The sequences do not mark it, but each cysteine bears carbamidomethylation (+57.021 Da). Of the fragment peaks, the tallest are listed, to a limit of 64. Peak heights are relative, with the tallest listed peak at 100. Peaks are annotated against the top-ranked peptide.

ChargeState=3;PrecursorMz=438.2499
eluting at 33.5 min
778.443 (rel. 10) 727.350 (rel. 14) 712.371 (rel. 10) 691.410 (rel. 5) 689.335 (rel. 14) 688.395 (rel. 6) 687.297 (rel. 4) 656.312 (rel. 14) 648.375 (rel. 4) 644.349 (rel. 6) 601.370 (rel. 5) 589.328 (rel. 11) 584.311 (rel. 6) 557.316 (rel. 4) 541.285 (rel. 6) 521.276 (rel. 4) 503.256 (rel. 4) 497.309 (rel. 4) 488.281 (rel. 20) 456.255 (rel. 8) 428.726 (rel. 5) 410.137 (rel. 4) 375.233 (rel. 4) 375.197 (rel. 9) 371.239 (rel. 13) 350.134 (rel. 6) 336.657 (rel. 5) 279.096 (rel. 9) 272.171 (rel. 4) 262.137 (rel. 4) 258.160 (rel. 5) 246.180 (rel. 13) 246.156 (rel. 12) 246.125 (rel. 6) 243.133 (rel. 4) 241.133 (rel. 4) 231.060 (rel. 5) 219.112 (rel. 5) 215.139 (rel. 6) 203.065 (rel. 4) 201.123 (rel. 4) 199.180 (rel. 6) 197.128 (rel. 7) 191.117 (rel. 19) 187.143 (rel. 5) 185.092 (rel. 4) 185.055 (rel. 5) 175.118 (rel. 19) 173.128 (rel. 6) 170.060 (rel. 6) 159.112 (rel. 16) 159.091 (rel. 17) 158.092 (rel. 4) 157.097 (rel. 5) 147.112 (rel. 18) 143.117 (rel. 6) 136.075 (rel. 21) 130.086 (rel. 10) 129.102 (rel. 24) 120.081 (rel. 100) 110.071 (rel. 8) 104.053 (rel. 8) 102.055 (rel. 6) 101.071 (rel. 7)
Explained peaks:
101.071  immonium Q
102.055  immonium E
158.092  y1-NH3
175.118  y1
246.156  y2
375.197  y3
456.255  b4
488.281  y4
584.311  b5
601.370  y5
712.371  b6
Proposed peptides:
- GRLEQQILEAR 0.99
Modifications: none | Error: +1.5 ppm | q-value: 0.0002 | Protein match: Transducin beta-like protein 2 isoform X1 (LOC116290465, A0A6P8HL63) | Measured neutral mass: 1311.728 Da | Stretches of unproven order: G1-E4

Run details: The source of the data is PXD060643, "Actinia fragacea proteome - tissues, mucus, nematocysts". Species: Actinia fragacea. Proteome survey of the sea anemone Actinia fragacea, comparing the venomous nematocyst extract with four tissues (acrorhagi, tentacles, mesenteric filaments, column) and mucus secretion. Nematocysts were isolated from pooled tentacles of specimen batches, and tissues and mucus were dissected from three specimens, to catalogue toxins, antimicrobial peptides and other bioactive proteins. Conditions of this sample: material: nematocysts; extract: SDT buffer protein extract, trypsin digest. The protease used was trypsin. Instrument | Q Exactive HF.